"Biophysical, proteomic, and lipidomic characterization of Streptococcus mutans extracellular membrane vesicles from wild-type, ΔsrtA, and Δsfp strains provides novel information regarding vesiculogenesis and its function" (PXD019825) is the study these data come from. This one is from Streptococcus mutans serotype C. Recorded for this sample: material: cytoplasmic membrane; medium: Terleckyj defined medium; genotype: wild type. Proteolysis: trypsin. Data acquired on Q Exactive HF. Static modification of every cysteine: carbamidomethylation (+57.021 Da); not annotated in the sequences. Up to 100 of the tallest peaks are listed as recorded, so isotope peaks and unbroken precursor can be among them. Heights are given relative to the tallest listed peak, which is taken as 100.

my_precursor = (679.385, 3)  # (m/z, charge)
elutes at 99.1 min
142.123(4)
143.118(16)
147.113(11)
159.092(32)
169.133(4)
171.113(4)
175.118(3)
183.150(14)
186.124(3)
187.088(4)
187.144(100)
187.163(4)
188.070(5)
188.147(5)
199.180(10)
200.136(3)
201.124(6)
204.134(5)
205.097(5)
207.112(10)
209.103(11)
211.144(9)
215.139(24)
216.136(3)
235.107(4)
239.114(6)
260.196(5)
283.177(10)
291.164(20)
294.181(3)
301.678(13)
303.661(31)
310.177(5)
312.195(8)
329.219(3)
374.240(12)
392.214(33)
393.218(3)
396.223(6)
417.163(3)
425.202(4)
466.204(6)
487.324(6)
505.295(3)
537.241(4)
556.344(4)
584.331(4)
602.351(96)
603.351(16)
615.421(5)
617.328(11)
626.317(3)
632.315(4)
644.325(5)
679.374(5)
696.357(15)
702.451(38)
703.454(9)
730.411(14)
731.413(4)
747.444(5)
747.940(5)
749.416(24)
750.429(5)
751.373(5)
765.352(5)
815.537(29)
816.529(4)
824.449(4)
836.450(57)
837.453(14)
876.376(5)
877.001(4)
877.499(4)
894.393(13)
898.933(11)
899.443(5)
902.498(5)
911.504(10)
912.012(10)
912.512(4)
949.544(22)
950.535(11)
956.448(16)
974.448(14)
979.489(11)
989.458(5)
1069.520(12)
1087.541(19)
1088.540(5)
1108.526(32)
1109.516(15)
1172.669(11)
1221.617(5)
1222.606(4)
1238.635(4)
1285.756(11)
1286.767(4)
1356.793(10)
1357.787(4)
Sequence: TIEQAHALDEILSKLNLK
How sure: firm
Alternative assignments: none close
Modifications: none
Matched intensity: 33%
Cleavages seen: 14 of 17
Organism: Streptococcus mutans
Neutral mass: 2035.133 Da
Residues whose order the peaks leave open: T1-I2, E3-A5
Ion assignments: 187.144: a2; 702.451: y6; 1108.526: b10; 815.537: y7; 215.139: b2; 374.240: y3; 147.113: y1; 979.489: b9; 1285.756: y11; 1172.669: y10; 1356.793: y12; 911.504: y16(2+); 912.012: y16(2+) M+1; 703.454: y6 M+1; 466.204: int. EQAH; 487.324: y4; 747.444: y13(2+); 260.196: y2; 1221.617: b11; 188.147: a2 M+1; 615.421: y5; 747.940: y13(2+) M+1; 902.498: y16-H2O(2+); 751.373: b7; 912.512: y16(2+) M+2; 1286.767: y11 M+1; 1357.787: y12 M+1
Probable co-eluting peptide: VKTDEAWGSLLSFPITSGK [z=3] - 204.134: y2; 291.164: y3; 329.219: b3; 392.214: y4; 505.295: y5; 602.351: y6; 644.325: b6; 749.416: y7; 836.450: y8; 1087.541: b10